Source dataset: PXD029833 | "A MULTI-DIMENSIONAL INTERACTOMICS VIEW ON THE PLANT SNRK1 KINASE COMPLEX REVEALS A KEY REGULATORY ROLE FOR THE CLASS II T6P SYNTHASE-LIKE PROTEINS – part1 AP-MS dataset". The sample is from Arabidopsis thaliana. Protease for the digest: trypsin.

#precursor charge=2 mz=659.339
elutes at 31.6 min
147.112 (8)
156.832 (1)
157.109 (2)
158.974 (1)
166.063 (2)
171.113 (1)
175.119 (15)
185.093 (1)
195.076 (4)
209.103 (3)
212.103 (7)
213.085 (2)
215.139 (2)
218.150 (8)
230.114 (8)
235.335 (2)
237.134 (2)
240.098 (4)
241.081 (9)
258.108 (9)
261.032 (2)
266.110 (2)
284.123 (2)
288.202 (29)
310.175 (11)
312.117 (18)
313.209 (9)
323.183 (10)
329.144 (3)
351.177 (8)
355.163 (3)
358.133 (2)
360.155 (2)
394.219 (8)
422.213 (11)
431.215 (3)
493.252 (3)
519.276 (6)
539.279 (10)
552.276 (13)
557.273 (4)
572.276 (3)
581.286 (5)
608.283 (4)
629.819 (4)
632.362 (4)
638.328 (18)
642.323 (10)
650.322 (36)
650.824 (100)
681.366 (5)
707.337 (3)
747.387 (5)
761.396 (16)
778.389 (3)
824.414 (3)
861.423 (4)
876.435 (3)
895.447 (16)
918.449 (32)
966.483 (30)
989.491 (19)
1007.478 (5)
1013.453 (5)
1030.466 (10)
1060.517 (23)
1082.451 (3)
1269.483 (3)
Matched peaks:
m/z 650.824: precursor-NH3 2+
m/z 288.202: y2
m/z 761.396: y6
m/z 175.119: y1
m/z 1030.466: b8
m/z 313.209: b2
m/z 1013.453: b8-NH3
m/z 581.286: y9 2+
m/z 557.273: b4
m/z 572.276: b9 2+
m/z 157.109: y1-H2O
Proposed peptide: RREDNMVEIR
Confidence: highly likely, 85%
Molecular formula: C52H92N20O18S
Monoisotopic mass: 1316.6619 Da
Intensity explained: 32%
Bonds covered: 5 of 9
Measured neutral mass: 1316.663 Da
Stretches of unproven order: E3-D4, N5-E8
Probably co-isolated: GGVHAADVATQYK, charge 2, m/z 658.83; its peaks: y1 147.112, y2 310.175, b4 351.177, b5 422.213, b6 493.252, y4 539.279, y7 824.414, y8 895.447, y9 966.483